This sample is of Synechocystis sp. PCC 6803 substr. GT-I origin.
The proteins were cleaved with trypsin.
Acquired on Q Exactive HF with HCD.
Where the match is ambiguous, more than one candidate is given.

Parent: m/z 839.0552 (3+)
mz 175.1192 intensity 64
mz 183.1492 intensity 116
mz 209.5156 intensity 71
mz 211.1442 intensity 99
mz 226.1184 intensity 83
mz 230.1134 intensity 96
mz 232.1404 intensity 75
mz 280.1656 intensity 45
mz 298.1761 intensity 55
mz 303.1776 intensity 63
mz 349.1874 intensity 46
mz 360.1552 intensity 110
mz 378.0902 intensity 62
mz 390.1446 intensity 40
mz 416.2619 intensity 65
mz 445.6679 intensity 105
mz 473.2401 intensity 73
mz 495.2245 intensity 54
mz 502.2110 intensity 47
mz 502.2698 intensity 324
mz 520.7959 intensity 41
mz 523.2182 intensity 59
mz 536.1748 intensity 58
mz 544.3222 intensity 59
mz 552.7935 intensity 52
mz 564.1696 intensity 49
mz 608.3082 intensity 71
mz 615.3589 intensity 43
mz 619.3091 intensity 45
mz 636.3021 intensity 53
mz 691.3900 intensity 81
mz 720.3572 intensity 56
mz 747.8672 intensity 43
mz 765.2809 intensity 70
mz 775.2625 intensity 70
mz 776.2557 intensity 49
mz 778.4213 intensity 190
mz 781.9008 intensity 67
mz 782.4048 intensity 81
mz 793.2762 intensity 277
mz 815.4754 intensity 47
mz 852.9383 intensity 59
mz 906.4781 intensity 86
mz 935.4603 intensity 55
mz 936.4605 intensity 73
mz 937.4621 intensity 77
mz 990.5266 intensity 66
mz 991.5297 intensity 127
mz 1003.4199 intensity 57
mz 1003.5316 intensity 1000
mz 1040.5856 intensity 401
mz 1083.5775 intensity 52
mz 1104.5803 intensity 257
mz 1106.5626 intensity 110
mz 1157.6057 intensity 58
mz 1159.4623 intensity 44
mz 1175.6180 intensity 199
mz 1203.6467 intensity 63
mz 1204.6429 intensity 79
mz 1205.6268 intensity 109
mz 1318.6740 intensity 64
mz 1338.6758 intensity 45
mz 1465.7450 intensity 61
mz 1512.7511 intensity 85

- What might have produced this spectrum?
  TQC[+57.0215]C[+57.0215]GWPISSYATPQSFQLAGR
Confidence: 99%

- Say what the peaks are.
  - y1, 175.1192
- y2, 232.1404
- y3, 303.1776
- y4, 416.2619
- y5, 544.3222
- y6, 691.3900
- y7, 778.4213
- y8, 906.4781
- y9, 1003.5316
- y9²⁺, 502.2698
- y10, 1104.5803
- y10²⁺, 552.7935
- y11, 1175.6180
- y12, 1338.6758
- y14, 1512.7511
- b2, 230.1134
- b3, 390.1446
- b6, 793.2762
- b8, 1003.4199
- y11-H2O, 1157.6057
- y14-H2O²⁺, 747.8672
- y16-H2O²⁺, 852.9383
- b6-H2O, 775.2625
- b6-NH3, 776.2557
- b10-H2O, 1159.4623
- a6, 765.2809
- internal PQ, 226.1184
- internal PIS-H2O, 280.1656
- internal PIS, 298.1761
- internal C[+57.0215]C[+57.0215]G, 378.0902
- internal C[+57.0215]C[+57.0215]GW, 564.1696
- internal PISSYA, 619.3091
Apparently also in the isolation window: LPFDYPQSLAQQLR (2+, m/z 838.44): b2 211.1442, b4 473.2401, y5 615.3589, b5 636.3021, y7 815.4754, y9 1040.5856, y10 1203.6467, y11 1318.6740, y12 1465.7450